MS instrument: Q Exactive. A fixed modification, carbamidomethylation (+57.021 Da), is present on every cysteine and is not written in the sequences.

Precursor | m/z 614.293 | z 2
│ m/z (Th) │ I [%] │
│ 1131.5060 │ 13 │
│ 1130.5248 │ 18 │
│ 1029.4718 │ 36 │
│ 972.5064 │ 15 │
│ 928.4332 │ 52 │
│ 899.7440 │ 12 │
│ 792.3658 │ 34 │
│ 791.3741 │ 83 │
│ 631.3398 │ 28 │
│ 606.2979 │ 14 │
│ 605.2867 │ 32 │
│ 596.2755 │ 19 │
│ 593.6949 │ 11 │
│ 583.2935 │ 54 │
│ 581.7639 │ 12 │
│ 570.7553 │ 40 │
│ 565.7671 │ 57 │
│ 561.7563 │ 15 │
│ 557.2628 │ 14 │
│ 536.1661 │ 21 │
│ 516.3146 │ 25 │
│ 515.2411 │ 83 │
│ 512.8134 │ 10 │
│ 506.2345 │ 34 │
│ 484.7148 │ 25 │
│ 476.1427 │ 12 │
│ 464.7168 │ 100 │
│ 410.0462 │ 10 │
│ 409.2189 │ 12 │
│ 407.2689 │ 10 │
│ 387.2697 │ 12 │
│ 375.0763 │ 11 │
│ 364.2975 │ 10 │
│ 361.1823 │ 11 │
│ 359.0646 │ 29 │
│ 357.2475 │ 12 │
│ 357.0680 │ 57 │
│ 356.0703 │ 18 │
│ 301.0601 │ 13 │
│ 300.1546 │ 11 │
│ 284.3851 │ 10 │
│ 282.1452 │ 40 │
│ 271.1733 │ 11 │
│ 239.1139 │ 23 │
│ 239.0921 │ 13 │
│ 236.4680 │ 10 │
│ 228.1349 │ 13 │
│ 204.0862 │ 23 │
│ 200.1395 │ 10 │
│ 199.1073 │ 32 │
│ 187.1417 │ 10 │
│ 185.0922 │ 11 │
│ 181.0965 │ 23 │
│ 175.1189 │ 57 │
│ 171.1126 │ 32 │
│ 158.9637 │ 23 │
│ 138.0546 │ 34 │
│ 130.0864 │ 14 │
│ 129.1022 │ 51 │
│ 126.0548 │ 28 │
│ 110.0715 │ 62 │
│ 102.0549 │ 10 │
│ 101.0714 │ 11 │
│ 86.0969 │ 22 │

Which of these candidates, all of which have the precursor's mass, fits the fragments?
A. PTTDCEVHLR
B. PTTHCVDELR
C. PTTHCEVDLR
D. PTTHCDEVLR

Choice D (PTTHCDEVLR). The matched b and y ions number 9 for A, 11 for B, 11 for C and 13 for D.

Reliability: near certain
Fragment ions: y7(2+) 464.7168; y8(2+) 515.2411; y6 791.3741; imm(H) 110.0715; y1 175.1189; y9(2+) 565.7671; y7 928.4332; b3-18 282.1452; y8 1029.4718; y8-18(2+) 506.2345; y6+i 792.3658; p-18(2+) 605.2867; b2 199.1073; a2 171.1126; y5 631.3398; y4 516.3146; int. TH 239.1139; b2-18 181.0965; imm(L/I) 86.0969; y9 1130.5248; y3 387.2697; y2-17 271.1733; b3 300.1546; imm(E) 102.0549